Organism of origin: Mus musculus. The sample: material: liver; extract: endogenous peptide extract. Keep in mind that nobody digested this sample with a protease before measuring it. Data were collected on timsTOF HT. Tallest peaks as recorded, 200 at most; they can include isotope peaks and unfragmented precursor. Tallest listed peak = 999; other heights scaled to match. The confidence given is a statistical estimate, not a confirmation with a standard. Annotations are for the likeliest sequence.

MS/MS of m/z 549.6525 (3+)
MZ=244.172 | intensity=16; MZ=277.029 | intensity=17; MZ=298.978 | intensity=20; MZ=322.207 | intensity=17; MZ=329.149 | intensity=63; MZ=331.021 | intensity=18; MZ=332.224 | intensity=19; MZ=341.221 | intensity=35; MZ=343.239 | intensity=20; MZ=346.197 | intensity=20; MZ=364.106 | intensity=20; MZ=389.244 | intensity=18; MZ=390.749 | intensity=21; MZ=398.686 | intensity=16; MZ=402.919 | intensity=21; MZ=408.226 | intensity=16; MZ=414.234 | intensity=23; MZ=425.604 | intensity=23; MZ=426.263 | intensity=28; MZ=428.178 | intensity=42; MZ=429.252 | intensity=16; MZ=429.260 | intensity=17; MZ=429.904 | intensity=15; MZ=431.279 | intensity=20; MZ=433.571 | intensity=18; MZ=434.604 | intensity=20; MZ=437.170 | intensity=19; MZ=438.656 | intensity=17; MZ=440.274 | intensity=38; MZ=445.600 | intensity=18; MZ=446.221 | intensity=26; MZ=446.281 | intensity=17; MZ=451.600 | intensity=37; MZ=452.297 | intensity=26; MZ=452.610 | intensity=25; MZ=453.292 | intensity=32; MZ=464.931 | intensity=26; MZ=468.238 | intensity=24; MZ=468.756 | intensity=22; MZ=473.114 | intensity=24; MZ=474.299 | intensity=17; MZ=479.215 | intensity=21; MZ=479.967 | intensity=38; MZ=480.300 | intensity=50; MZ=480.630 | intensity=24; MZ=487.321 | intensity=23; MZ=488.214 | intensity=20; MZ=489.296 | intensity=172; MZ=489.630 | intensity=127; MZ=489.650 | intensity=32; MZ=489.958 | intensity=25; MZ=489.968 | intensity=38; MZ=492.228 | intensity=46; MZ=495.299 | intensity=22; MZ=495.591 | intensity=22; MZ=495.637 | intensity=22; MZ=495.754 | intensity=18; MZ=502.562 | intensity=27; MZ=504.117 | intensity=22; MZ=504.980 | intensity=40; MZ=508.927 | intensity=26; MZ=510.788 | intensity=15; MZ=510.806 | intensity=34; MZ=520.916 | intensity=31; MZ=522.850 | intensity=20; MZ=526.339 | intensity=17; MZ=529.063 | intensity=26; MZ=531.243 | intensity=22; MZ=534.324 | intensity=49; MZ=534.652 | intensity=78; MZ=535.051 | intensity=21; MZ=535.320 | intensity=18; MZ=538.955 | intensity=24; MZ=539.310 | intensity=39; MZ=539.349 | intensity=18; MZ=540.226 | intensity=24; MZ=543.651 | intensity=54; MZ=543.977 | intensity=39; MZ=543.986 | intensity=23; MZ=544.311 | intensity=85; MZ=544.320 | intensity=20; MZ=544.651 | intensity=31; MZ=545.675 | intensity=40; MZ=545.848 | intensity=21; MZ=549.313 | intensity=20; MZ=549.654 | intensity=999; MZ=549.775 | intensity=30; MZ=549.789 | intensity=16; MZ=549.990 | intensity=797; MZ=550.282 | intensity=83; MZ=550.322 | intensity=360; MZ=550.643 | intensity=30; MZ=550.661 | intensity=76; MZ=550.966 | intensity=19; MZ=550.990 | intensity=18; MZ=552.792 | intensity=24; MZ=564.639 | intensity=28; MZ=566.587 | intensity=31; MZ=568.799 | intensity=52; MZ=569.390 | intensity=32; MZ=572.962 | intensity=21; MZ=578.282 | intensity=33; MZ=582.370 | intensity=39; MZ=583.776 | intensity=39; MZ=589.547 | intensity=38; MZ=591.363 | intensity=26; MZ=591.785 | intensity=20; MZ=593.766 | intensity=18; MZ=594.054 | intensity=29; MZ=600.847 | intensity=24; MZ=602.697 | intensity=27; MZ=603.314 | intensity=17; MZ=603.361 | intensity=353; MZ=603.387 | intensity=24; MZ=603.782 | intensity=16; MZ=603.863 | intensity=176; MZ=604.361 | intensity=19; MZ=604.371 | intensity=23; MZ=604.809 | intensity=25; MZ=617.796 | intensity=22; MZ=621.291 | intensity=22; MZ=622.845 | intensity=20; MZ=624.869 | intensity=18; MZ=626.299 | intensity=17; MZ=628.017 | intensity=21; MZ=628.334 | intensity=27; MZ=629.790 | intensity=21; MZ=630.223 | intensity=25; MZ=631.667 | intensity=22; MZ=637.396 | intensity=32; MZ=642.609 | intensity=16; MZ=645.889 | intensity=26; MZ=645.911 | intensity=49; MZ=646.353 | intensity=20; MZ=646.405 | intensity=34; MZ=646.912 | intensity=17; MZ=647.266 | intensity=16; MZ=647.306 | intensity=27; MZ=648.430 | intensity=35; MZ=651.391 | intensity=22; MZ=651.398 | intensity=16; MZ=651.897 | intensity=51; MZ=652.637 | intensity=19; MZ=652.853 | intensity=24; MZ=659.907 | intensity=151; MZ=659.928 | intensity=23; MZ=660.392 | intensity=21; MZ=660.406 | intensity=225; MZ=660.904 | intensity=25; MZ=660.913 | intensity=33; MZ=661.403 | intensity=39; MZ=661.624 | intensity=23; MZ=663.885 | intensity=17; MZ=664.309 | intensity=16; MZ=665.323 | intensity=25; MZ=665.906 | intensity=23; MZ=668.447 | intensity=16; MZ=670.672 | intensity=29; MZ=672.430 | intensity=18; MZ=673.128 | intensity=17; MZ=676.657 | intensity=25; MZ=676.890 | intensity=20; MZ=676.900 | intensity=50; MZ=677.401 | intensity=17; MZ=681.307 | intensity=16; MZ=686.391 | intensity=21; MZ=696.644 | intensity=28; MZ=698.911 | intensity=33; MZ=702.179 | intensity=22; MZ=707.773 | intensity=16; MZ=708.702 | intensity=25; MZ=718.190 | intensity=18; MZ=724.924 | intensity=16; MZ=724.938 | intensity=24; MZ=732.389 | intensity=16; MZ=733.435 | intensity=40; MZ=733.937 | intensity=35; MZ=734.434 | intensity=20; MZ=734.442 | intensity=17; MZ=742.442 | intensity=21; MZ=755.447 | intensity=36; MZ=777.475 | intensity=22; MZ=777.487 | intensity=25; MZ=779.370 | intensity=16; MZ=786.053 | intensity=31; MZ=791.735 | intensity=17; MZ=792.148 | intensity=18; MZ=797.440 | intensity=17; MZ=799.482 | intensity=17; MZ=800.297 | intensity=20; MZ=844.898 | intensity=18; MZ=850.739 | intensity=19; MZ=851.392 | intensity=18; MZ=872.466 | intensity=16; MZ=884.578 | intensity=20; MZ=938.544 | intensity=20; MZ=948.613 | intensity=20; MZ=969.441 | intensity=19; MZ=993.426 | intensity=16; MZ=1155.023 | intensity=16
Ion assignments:
m/z 329.15: y2+ +FY
m/z 698.91: y11++
m/z 755.45: y12++ +L
m/z 648.43: b5+
m/z 777.48: b6+ +E
m/z 389.24: b6++
m/z 453.29: b7++ +K
m/z 510.81: b8++ +D
m/z 539.31: b9++ +G
m/z 603.36: b10++ +K
m/z 659.91: b11++ +I
m/z 733.44: b12++ +F
m/z 651.39: b11-NH3++
m/z 724.92: b12-NH3++
m/z 543.65: p-H2O+++
m/z 543.98: p-NH3+++
m/z 549.65: p+++
m/z 414.23: internal DGKI
m/z 446.28: internal GKIF
m/z 543.99: p-H2O+++ isotope
m/z 544.32: p-H2O+++ 2nd isotope
m/z 544.65: p-H2O+++ 3rd isotope
m/z 549.99: p+++ isotope
m/z 550.32: p+++ 2nd isotope
m/z 550.66: p+++ 3rd isotope
m/z 603.86: b10++ isotope
m/z 604.36: b10++ 2nd isotope
m/z 660.41: b11++ isotope
m/z 660.90: b11++ 2nd isotope
m/z 660.91: b11++ 2nd isotope
m/z 661.40: b11++ 3rd isotope
m/z 733.94: b12++ isotope
m/z 734.43: b12++ 2nd isotope
m/z 734.44: b12++ 2nd isotope
ID: HLRKLEKDGKIFY
Estimated probability: 0.99
Modifications: none
Molecular formula: C77H123N21O19
Calculated monoisotopic mass: 1645.9304 Da
Mass error: +3.2 ppm
Backbone bonds with an ion: 10 of 12
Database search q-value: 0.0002
From protein: Endoribonuclease LACTB2 (Lactb2, Q99KR3)
Organism: Mus musculus
Residues the ladder does not order: R3-L5